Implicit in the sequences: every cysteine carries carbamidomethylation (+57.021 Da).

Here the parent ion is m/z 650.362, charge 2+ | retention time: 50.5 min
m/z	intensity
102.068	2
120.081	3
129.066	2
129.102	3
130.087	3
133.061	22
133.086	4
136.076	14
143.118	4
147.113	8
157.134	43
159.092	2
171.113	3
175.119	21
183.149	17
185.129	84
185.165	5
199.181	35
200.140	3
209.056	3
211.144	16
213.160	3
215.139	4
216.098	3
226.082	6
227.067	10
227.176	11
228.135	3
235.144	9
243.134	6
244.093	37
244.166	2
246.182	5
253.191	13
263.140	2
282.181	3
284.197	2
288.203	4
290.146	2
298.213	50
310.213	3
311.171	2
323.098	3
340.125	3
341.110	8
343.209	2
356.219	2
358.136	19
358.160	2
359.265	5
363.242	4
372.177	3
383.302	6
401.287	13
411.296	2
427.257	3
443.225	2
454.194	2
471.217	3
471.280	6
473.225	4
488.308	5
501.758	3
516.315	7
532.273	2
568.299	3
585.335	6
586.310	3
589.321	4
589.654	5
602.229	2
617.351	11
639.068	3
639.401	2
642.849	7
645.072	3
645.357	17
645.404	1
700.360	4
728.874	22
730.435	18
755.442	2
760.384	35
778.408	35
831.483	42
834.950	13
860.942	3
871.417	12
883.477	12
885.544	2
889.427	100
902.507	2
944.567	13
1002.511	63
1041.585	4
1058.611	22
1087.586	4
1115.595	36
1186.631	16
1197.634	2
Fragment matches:
| m/z | ion |
|---|---|
| 175.119 | y1 +R |
| 288.203 | y2 +I |
| 401.287 | y3 +L |
| 516.315 | y4 +D |
| 645.357 | y5 +E |
| 760.384 | y6 +D |
| 889.427 | y7 +E |
| 1002.511 | y8 +I |
| 501.758 | y8++ |
| 1115.595 | y9 +L |
| 1186.631 | y10 +A |
| 185.129 | b2 +IA |
| 298.213 | b3 +L |
| 411.296 | b4 +I |
| 871.417 | y7-H2O |
| 157.134 | a2 |
| 383.302 | a4 |
| 199.181 | int. LI-CO |
| 215.139 | int. IE-CO |
| 227.176 | int. LI |
| 243.134 | int. IE |
| 356.219 | int. LIE |
| 358.160 | int. IED |
| 427.257 | int. ALIE |
Match: IALIEDEDLIR [99%]
Mods: none | Molecular formula: C57H98N14O20 | Calculated mass: 1298.7082 Da | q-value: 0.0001 | Neutral mass: 1298.709 Da

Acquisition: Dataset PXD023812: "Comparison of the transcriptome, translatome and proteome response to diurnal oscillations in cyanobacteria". The sample was prepared from Synechocystis sp. PCC 6803 substr. GT-I. Sample details: strain: PCC 6803 substrain GT-I; material: cells; medium: BG-11; setting: turbidostat photobioreactor, artificial day-night light regime, 7% CO2. Proteolysis was carried out with trypsin. These are HCD spectra acquired on Q Exactive HF.